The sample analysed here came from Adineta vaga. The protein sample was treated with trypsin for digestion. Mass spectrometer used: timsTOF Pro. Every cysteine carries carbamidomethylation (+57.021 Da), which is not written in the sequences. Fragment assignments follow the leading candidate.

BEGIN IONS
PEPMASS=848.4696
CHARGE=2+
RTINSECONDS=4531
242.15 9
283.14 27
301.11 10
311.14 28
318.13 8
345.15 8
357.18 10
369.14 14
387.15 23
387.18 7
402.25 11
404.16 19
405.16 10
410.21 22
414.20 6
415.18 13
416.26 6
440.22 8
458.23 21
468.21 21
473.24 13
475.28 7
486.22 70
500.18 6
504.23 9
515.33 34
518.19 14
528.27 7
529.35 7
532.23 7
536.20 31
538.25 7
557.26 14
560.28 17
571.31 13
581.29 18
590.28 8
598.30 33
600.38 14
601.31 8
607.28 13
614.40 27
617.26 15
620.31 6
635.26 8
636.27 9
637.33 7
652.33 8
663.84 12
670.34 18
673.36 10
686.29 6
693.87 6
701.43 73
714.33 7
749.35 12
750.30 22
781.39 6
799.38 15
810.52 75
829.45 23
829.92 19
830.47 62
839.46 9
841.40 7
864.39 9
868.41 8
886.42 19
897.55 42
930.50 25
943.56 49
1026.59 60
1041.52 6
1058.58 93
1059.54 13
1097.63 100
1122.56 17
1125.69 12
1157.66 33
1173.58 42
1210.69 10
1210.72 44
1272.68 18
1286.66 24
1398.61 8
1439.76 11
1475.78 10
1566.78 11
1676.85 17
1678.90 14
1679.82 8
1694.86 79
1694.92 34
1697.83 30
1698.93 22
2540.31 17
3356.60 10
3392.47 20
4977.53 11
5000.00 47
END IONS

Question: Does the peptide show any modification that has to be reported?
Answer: No, none to report.

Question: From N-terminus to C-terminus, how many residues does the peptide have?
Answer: It contains 16 residues.

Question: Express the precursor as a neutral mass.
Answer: Take the m/z, subtract 1.00728, multiply what remains by 2, and you get 1694.925 Da.

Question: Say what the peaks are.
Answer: y10 = 1097.63 | y7 = 810.52 | b5 = 486.22 | y9 = 1026.59 | y11 = 1210.72 | y8 = 897.55 | b4 = 387.15 | a5 = 458.23 | b5-H2O = 468.21 | b9 = 886.42 | b6-H2O = 581.29 | b7 = 670.34 | b8 = 799.38 | b4-H2O = 369.14 | y5 = 600.38 | AADV internal = 357.18 | parent-H2O++ = 839.46 | b7-H2O = 652.33 | b9-H2O = 868.41 | y4 = 529.35 | y3 = 416.26

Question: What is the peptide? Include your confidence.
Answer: EAADVIAESPIALQLR
ID confidence: 99%
Another precursor seems to contribute: MSTTDVDLESVLQVR (2+), giving y3 = 402.25 | y4 = 515.33 | b5 = 536.20 | y5 = 614.40 | y6 = 701.43 | b7 = 750.30 | y7 = 830.47 | y8 = 943.56 | y9 = 1058.58 | y10 = 1157.66 | y11 = 1272.68